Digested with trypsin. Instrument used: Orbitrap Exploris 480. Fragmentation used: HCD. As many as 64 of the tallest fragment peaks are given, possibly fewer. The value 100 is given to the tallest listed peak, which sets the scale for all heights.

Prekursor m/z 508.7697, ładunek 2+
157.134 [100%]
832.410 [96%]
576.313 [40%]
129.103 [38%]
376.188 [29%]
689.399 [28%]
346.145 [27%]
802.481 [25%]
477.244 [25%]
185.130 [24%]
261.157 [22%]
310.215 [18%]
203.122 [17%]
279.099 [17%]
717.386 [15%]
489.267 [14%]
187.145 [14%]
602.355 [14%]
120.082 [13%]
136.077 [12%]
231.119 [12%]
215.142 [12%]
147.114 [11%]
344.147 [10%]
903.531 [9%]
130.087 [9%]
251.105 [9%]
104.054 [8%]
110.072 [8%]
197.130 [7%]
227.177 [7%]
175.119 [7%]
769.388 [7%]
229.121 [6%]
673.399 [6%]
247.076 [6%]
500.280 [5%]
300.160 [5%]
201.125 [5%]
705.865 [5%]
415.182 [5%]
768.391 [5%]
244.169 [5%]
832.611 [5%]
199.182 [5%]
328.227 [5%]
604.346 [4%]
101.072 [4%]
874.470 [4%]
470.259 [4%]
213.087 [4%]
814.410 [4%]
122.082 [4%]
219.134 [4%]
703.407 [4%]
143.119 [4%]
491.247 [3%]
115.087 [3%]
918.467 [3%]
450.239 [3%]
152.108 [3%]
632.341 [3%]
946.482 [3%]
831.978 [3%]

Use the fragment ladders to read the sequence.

Given a precursor m/z of 508.7697 and a charge of 2+, the neutral mass equals 1015.525 Da.

y series, C-terminal residue first, counted from water plus a proton (19.018):
y1 147.114: +128.096 = K
y? 261.157: +114.043 = a gap consistent with N, or G + G
y? 376.188: +115.031 = D
y? 489.267: +113.079 = L/I
y? 602.355: +113.088 = L/I
y? 717.386: +115.031 = D
y? 832.410: +115.024 = D
MH+ - last y ion: 184.12 = tentatively A + L/I, order unknown

b series, read from the N-terminus, starting from a proton (1.007):
b2 185.130: +184.123 = tentatively A + L/I, order unknown
b3 300.160: +115.030 = D
b4 415.182: +115.022 = D

Together the steps give (184.123 Da)DDLLD(114.043 Da)K, with each open stretch written as its mass. Read L as L or I.

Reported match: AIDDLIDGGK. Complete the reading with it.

184.123 = AI (calculated 184.121)
114.043 = GG (calculated 114.043)
Calculated mass 1015.519 Da; observed 1015.525 Da.

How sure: confident, 99%
Annotated peaks: {"147.114": "y_1", "261.157": "y_3", "376.188": "y_4", "489.267": "y_5", "602.355": "y_6", "717.386": "y_7", "832.410": "y_8", "185.130": "b_2", "300.160": "b_3", "415.182": "b_4", "129.103": "y_1-H2O", "130.087": "y_1-NH3", "814.410": "y_8-H2O", "157.134": "a_2", "199.182": "LI-CO internal", "201.125": "ID-CO internal", "227.177": "LI internal", "229.121": "ID internal", "344.147": "IDD internal"}
Likely interfering peptide: LTLLVTGGSR (2+, m/z 508.81): y_1 175.119, b_2 215.142, b_3 328.227, y_5 477.244, y_6 576.313, y_7 689.399, y_8 802.481, y_9 903.531